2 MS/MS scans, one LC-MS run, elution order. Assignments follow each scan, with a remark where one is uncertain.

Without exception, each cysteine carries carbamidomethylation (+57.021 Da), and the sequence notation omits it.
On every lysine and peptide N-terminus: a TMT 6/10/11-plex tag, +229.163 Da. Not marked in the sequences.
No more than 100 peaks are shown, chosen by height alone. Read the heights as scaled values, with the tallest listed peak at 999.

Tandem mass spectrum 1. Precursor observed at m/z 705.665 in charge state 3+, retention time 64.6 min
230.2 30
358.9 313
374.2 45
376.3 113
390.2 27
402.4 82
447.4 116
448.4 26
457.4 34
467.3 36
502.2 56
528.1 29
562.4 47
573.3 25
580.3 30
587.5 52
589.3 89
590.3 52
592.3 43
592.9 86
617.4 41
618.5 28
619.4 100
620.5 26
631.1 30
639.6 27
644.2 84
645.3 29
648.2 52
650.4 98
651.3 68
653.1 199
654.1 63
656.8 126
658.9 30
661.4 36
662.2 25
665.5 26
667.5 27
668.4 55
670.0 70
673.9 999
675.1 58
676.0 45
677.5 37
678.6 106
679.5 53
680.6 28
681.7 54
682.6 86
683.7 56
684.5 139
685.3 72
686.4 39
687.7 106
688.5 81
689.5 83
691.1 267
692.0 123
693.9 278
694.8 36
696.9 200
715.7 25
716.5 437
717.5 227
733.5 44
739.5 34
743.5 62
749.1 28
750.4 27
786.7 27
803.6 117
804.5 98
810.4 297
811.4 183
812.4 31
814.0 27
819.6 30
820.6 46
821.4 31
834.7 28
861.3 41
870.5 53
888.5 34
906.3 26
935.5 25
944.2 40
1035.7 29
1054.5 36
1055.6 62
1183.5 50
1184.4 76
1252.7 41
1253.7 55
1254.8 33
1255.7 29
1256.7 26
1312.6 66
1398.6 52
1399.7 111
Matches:
  CPYCPM[Oxidation]EQSPGDAK isolated at M+1 [moderate, 80%]
  CPYCPM[Oxidation]EQ[Deamidated]SPGDAK [very low, 15%]
Deamidation and a 13C precursor both add about 1 Da.
Precursor neutral mass: 2113.973 Da (M+1 peak)
Identified fragments, assuming the first: 358.9 y5²⁺, 376.3 y1, 390.2 b1, 402.4 y6²⁺, 447.4 y2, 448.4 y2+i, 562.4 y3, 592.3 b7²⁺, 619.4 y4, 620.5 y4+i, 650.4 b3, 653.1 y10²⁺, 656.8 b8²⁺, 691.1 b9-H2O²⁺, 716.5 y5, 717.5 y5+i, 803.6 y6, 810.4 b4, 811.4 b4+i, 1054.5 b6, 1183.5 b7, 1398.6 b9

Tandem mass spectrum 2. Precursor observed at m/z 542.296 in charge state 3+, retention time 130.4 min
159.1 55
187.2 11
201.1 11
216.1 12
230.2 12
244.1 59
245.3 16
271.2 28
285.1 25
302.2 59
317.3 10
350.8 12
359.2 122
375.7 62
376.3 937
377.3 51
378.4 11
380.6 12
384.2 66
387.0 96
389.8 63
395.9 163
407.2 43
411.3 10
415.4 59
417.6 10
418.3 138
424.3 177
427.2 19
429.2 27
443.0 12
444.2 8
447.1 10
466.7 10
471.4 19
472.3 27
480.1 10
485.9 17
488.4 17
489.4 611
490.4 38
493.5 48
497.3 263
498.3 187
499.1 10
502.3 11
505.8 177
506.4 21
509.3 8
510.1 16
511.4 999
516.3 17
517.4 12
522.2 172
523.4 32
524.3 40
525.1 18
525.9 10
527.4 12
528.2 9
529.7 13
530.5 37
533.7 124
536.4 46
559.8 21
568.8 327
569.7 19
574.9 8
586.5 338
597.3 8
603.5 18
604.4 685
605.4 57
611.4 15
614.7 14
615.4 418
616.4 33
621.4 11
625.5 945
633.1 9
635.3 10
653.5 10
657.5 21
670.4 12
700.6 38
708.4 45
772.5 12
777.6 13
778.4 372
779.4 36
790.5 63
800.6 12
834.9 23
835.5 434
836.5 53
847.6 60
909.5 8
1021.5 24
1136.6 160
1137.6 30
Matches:
  GN[Deamidated]GGVYGWDLK [high, 85%]
PTMs: deamidation on N2
Precursor neutral mass: 1623.866 Da
Identified fragments: 159.1 W immonium, 376.3 y1, 377.3 y1+i, 384.2 b2-H2O, 389.8 b6²⁺, 395.9 y4²⁺, 415.4 y5-H2O²⁺, 418.3 b7²⁺, 424.3 y5²⁺, 489.4 y2, 490.4 y2+i, 505.8 y6²⁺, 511.4 b8²⁺, 559.8 b9-H2O²⁺, 568.8 b9²⁺, 604.4 y3, 605.4 y3+i, 615.4 b5, 625.5 b10²⁺, 778.4 b6, 779.4 b6+i, 790.5 y4, 835.5 b7, 836.5 b7+i, 847.6 y5, 1021.5 b8, 1136.6 b9, 1137.6 b9+i

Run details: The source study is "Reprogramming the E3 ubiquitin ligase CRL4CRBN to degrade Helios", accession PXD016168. Species: Homo sapiens. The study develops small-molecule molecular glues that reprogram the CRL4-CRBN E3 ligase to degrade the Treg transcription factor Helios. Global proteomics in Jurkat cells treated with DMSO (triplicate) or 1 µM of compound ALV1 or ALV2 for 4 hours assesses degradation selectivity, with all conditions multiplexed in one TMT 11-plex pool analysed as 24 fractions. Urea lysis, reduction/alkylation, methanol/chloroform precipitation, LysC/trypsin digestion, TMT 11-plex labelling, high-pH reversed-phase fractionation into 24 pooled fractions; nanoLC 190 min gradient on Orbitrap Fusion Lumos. Sample conditions: run type: fraction series; strain: Jurkat; material: cells; health: T-cell acute lymphoblastic leukemia cell line; time: 4 hours; tmt channels: vehicle (DMSO) x3, ALV1 1 µM, ALV2 1 µM; fraction: 19. Proteins were proteolysed with trypsin. Tandem mass spectra were obtained on Orbitrap Fusion Lumos by means of CID fragmentation. Fragment m/z values are accurate only to about 0.5.